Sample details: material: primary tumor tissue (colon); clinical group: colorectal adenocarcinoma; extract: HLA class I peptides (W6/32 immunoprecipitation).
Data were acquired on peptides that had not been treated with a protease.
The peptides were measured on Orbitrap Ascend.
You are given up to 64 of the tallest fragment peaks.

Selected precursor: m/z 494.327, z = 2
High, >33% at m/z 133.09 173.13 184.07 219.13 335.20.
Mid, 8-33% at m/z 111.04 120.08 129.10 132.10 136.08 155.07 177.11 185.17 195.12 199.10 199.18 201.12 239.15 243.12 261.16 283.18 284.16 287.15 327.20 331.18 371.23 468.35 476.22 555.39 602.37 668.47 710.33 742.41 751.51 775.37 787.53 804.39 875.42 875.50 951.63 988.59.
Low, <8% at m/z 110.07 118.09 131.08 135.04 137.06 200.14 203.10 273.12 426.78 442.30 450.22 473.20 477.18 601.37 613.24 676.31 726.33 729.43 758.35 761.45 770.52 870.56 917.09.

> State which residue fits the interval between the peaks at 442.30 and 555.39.
It works out to 113.09, which fits leucine or isoleucine (L/I) (residue mass 113.08).

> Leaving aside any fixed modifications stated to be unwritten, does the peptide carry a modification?
None to report.

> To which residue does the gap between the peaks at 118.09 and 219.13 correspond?
The separation is 101.04, consistent with threonine (T) at residue mass 101.05.

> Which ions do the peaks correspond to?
{"y1": 118.09, "a2": 173.13, "b2": 201.12, "y2": 219.13, "b8-H2O++": 426.78, "b4": 442.30, "b5": 555.39, "b6": 668.47, "b7-H2O": 751.51, "y7": 787.53, "b8": 870.56}

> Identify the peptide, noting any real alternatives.
TVKILITTV - 0.99

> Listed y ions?
y1, y2 and y7.